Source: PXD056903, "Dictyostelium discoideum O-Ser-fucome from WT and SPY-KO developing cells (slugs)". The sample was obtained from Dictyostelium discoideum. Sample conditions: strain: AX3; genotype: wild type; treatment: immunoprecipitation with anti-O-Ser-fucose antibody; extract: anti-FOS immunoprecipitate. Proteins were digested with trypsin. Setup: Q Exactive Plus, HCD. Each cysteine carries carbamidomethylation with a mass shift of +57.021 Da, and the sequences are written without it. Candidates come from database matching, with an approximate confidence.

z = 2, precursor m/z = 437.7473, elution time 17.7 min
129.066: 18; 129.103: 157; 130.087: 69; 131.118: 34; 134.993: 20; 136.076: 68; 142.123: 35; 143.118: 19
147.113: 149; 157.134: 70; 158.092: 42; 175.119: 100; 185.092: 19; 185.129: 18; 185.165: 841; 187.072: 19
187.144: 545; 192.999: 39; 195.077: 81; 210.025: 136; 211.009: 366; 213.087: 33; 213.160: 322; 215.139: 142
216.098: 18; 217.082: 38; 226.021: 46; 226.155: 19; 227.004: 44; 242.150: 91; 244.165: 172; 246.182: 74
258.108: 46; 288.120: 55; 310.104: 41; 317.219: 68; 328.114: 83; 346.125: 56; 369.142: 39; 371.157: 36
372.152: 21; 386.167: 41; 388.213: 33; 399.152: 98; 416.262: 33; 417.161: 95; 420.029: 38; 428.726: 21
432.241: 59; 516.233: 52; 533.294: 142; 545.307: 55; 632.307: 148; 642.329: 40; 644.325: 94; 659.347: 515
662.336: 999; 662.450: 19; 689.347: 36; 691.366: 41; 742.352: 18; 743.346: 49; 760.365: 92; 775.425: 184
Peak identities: y1 +K = 147.113, y2 +V = 246.182, y3 +A = 317.219, y5 +TD = 533.294, y6 +E = 662.336, y7 +I = 775.425, y7^2 = 388.213, b2 +VI = 213.160, y1-H2O = 129.103, y1-NH3 = 130.087, y6-H2O = 644.325, a2 = 185.165, internal DA = 187.072, internal TD = 217.082, internal TDA = 288.120, internal ETD-H2O = 328.114, internal ETD = 346.125, internal ETDA = 417.161
Top candidate: VIETDAVK [confident, 99%]
Modifications: none
Molecular formula: C38H67N9O14
Monoisotopic mass: 873.4807 Da
Share of listed intensity explained: 48%
Species: Dictyostelium discoideum
Neutral mass: 873.480 Da